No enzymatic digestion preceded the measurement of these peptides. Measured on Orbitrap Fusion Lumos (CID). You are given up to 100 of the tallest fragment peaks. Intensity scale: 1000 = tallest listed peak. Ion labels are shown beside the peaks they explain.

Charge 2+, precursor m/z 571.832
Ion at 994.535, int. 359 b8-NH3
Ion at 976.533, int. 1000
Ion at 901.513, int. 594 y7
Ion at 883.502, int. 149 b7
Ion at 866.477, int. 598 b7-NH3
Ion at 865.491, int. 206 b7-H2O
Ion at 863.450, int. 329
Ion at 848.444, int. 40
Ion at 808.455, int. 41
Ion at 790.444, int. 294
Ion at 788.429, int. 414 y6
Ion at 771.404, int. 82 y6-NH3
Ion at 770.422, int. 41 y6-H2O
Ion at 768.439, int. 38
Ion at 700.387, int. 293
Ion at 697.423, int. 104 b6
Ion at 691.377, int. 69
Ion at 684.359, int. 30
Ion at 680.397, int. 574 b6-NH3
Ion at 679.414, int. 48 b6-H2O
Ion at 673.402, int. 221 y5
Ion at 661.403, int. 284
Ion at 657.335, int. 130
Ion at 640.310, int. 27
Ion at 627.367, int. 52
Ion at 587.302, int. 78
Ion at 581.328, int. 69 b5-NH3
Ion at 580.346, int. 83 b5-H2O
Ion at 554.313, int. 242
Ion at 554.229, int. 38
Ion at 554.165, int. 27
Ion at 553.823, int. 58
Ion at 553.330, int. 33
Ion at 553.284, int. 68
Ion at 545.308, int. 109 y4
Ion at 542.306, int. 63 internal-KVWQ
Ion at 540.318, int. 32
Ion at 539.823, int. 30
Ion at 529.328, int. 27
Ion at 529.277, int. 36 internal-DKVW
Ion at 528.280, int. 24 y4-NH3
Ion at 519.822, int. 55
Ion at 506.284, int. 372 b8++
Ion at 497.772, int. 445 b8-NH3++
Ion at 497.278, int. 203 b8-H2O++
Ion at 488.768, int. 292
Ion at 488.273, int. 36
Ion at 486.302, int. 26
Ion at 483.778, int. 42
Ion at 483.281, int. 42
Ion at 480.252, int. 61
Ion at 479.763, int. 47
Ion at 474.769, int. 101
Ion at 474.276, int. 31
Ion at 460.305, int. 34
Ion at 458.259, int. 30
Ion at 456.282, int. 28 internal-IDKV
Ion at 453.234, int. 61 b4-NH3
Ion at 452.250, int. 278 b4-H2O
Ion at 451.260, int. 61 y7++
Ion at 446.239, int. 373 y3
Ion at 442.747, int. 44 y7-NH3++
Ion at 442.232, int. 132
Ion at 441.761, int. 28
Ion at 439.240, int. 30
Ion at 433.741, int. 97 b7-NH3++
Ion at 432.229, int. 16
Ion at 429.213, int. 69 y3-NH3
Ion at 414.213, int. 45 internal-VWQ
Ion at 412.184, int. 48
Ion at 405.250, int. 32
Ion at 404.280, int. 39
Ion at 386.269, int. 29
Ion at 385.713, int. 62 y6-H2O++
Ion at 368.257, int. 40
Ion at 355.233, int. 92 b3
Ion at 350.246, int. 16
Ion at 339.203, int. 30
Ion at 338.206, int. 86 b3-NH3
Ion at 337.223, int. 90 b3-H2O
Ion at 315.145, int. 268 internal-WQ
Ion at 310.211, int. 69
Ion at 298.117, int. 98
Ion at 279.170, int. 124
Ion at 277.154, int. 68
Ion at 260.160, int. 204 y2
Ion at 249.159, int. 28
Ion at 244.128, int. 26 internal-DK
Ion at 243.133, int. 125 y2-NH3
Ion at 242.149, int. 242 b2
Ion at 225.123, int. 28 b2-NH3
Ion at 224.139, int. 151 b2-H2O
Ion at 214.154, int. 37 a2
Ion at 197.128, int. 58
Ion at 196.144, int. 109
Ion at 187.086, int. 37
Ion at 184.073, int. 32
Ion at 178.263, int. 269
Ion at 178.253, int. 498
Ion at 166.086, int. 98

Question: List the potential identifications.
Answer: QLIDKVWQL
Conf.: 0.99

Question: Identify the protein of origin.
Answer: SEC14-like protein 1 (SEC14L1, Q92503), residues 593 to 601.

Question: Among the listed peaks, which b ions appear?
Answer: b2, b3, b6, b7 and b8.

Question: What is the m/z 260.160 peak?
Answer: The peak at m/z 260.160 comes from y2, that is, the last 2 residues (QL), charge 1+.

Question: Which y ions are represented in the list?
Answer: y2, y3, y4, y5, y6 and y7.